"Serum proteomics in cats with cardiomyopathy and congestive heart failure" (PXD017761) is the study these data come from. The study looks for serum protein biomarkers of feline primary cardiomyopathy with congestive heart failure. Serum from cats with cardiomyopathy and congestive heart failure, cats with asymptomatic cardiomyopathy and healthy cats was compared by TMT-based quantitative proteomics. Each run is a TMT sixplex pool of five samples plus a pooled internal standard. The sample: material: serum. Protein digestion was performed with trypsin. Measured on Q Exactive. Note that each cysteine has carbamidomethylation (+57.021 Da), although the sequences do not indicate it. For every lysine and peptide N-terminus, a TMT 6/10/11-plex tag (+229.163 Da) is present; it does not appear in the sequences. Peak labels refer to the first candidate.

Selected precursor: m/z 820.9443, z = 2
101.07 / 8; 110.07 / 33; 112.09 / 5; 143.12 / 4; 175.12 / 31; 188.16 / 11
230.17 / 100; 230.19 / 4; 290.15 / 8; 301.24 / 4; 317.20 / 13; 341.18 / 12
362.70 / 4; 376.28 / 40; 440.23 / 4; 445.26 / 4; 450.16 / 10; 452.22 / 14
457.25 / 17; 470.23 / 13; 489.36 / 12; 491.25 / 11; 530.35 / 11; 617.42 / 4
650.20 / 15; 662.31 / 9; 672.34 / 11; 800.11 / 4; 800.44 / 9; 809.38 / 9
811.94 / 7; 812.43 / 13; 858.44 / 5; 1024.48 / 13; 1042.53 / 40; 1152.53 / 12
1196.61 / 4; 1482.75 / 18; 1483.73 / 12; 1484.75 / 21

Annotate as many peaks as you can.
y1 at 376.28 | y2 at 489.36 | y3 at 617.42 | y8 at 1196.61 | b1 at 317.20 | b2 at 445.26 | b4 at 662.31 | b5 at 809.38 | b7 at 1024.48 | b8 at 1152.53 | precursor-H2O²⁺ at 811.94 | precursor-NH3²⁺ at 812.43 | immonium Q at 101.07 | whole tag at 230.17

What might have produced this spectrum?
SQGCFSQQIK
Posterior probability: 0.99

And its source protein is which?
Alpha-2-macroglobulin (A2M, A0ABI7YCN6), residues 285 to 294.

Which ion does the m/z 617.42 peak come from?
Assignment for m/z 617.42: y3, i.e. the last 3 residues (QIK), charge 1+.

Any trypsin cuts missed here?
Missed sites: 0.

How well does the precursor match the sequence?
The theoretical m/z is 820.9452, which gives an error of -1.1 ppm.